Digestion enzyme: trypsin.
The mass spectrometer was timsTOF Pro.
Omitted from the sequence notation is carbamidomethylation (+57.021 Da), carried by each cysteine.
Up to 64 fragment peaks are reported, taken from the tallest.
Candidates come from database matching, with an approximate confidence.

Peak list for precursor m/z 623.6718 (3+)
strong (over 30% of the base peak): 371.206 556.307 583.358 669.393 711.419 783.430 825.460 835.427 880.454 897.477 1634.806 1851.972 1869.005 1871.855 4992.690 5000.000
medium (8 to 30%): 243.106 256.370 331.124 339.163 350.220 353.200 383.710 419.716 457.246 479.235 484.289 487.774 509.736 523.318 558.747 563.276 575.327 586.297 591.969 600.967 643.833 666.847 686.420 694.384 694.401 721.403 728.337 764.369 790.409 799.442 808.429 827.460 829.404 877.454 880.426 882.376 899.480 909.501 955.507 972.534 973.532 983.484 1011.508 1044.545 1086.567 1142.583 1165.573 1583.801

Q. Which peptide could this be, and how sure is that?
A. KAEQVLNNFNQVIHSK
ID confidence: 99%

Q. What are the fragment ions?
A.
350.220 VIH internal
353.200 y(3)-H2O
371.206 y(3)
383.710 b(7)-NH3++
457.246 b(4)
484.289 y(4)
556.307 b(5)
583.358 y(5)
643.833 b(11)++
669.393 b(6)
694.384 y(6)-NH3
711.419 y(6)
783.430 b(7)
808.429 y(7)-NH3
825.460 y(7)
835.427 y(14)++
880.454 b(8)-NH3
897.477 b(8)
955.507 y(8)-NH3
972.534 y(8)
973.532 y(8) isotope
1044.545 b(9)
1086.567 y(9)
1869.005 parent

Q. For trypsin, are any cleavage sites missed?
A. 1 altogether: after K1.

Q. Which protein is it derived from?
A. Uncharacterized protein (EDS130_LOCUS12408, A0A813VW36, Adineta ricciae), residues 272 to 287 (not unique: other genes encoding it, 1).